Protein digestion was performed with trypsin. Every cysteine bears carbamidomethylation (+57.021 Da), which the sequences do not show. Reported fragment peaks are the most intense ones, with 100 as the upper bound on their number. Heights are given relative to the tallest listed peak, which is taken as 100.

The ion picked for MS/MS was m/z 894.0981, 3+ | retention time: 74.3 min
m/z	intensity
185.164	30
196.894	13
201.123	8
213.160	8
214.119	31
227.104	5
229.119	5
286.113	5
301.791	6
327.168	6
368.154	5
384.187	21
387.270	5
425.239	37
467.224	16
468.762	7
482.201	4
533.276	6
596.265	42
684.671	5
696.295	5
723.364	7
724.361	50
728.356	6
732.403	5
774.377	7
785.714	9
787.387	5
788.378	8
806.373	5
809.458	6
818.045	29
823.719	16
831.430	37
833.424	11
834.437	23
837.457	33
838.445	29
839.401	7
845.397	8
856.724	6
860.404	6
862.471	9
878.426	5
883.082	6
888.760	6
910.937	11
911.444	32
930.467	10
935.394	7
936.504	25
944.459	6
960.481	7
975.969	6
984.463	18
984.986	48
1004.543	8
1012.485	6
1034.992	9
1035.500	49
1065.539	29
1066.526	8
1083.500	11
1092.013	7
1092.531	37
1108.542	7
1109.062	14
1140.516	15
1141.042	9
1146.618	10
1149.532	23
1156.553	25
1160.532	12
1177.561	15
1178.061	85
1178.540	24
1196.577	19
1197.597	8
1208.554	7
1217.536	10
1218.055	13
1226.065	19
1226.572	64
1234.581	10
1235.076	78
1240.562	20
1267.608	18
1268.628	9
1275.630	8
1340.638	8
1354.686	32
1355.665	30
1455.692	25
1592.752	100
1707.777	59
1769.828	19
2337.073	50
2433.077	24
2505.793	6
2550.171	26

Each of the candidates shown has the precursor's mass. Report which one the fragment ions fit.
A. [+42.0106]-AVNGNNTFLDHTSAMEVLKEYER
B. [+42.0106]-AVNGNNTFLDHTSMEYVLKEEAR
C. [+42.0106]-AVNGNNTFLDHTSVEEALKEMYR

Answer: A, [+42.0106]-AVNGNNTFLDHTSAMEVLKEYER. Counting the matched b and y ions gives 23 for A, 15 for B and 14 for C.

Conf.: very high, 99%
Fragment ions:
mz,ion
286.113,internal-NGN
327.168,b3
384.187,b4
467.224,y3
468.762,y7++
533.276,y8++
596.265,y4
696.295,b7-NH3
724.361,y5
728.356,y12++
788.378,y13-NH3++
837.457,y6
845.397,y14-H2O++
860.404,b8
910.937,y15++
936.504,y7
975.969,y16-NH3++
984.463,y16++
1034.992,y17++
1065.539,y8
1083.500,y18-NH3++
1092.013,y18++
1140.516,y19-NH3++
1177.561,y20++
1196.577,y9
1208.554,b11-NH3
1226.065,y21-NH3++
1234.581,y21++
1267.608,y10
1354.686,y11
1455.692,y12
1592.752,y13
1707.777,y14
2337.073,y20-NH3
2550.171,y22-NH3